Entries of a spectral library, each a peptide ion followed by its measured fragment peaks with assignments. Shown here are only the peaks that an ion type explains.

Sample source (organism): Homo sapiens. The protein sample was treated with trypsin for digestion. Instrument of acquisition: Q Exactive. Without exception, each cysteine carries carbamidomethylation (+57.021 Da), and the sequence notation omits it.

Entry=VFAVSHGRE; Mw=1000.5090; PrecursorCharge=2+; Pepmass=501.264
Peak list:
110.072 / 12 (imm. H)
120.082 / 100 (imm. F)
143.119 / 12 (int AV-CO)
171.114 / 4 (int AV)
191.119 / 11 (int FA-CO)
195.089 / 3 (int HG)
197.105 / 4 (int SH-CO)
219.114 / 13 (int FA)
219.150 / 63 (a2)
225.099 / 11 (int SH)
247.145 / 49 (b2)
249.626 / 9 (y4 2+)
293.142 / 13 (y5 2+)
318.183 / 15 (b3)
342.677 / 9 (y6 2+)
361.185 / 15 (y3)
378.196 / 11 (y7 2+)
395.206 / 2 (int AVSH)
451.730 / 5 (y8 2+)
452.230 / 6 (y8 2+ isotope)
481.217 / 6 (y4-NH3)
498.244 / 14 (y4)
567.267 / 3 (y5-H2O)
568.249 / 6 (y5-NH3)
585.277 / 53 (y5)
684.346 / 26 (y6)
738.354 / 6 (y7-NH3)
755.383 / 56 (y7)
902.452 / 11 (y8)
//
Chance of being right: 0.99